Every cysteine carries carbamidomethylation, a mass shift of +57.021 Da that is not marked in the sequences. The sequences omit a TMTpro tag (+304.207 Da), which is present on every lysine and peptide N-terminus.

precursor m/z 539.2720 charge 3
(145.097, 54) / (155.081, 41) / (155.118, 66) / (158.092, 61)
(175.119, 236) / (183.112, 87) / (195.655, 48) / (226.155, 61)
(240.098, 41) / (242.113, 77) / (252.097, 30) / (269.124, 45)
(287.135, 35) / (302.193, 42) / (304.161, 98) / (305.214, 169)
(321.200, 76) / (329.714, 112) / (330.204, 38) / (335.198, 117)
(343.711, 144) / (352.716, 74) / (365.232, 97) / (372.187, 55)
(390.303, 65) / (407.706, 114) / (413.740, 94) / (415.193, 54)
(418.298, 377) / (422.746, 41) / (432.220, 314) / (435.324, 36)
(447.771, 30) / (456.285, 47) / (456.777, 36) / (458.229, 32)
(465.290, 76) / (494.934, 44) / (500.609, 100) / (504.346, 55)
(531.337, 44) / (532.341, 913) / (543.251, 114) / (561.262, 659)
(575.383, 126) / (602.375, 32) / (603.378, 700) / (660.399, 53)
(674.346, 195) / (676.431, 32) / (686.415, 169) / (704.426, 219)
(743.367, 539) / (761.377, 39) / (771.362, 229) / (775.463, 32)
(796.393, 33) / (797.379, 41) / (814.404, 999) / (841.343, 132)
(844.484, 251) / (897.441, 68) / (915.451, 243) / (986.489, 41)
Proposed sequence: LNATAS(+79.97)LEQER
P(correct): 99%
Modified residues: phosphorylation on S6
Elemental formula: C58[13C]7H112N17[15N]2O26P
Intensity explained: 75%
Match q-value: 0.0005
Protein match: Wolframin (WFS1, O76024)
Location: 27-37
Neutral mass: 1614.794 Da
Order not shown by the fragments: none
Ions assigned:
(145.097, 54) n/a / (155.081, 41) n/a / (155.118, 66) n/a / (158.092, 61) y1-NH3
(175.119, 236) y1 / (183.112, 87) n/a / (195.655, 48) n/a / (226.155, 61) n/a
(240.098, 41) n/a / (242.113, 77) n/a / (252.097, 30) n/a / (269.124, 45) n/a
(287.135, 35) y2-NH3 / (302.193, 42) n/a / (304.161, 98) y2 / (305.214, 169) intact tag
(321.200, 76) n/a / (329.714, 112) n/a / (330.204, 38) n/a / (335.198, 117) n/a
(343.711, 144) n/a / (352.716, 74) n/a / (365.232, 97) n/a / (372.187, 55) y6-H3PO4++
(390.303, 65) a1 / (407.706, 114) y7-H3PO4++ / (413.740, 94) n/a / (415.193, 54) y3-NH3
(418.298, 377) b1 / (422.746, 41) n/a / (432.220, 314) y3 / (435.324, 36) n/a
(447.771, 30) n/a / (456.285, 47) n/a / (456.777, 36) n/a / (458.229, 32) y8-H3PO4++
(465.290, 76) n/a / (494.934, 44) n/a / (500.609, 100) n/a / (504.346, 55) a2
(531.337, 44) n/a / (532.341, 913) b2 / (543.251, 114) y4-H2O / (561.262, 659) y4
(575.383, 126) a3 / (602.375, 32) n/a / (603.378, 700) b3 / (660.399, 53) n/a
(674.346, 195) y5 / (676.431, 32) a4 / (686.415, 169) b4-H2O / (704.426, 219) b4
(743.367, 539) y6-H3PO4 / (761.377, 39) n/a / (771.362, 229) n/a / (775.463, 32) b5
(796.393, 33) n/a / (797.379, 41) n/a / (814.404, 999) y7-H3PO4 / (841.343, 132) y6
(844.484, 251) b6-H3PO4 / (897.441, 68) n/a / (915.451, 243) y8-H3PO4 / (986.489, 41) y9-H3PO4

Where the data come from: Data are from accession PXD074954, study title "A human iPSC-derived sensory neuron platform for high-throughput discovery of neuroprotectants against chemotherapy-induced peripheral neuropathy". This one is from Homo sapiens. Peptides were generated by digestion with trypsin. The spectra come from Orbitrap Ascend, and fragmentation was by HCD.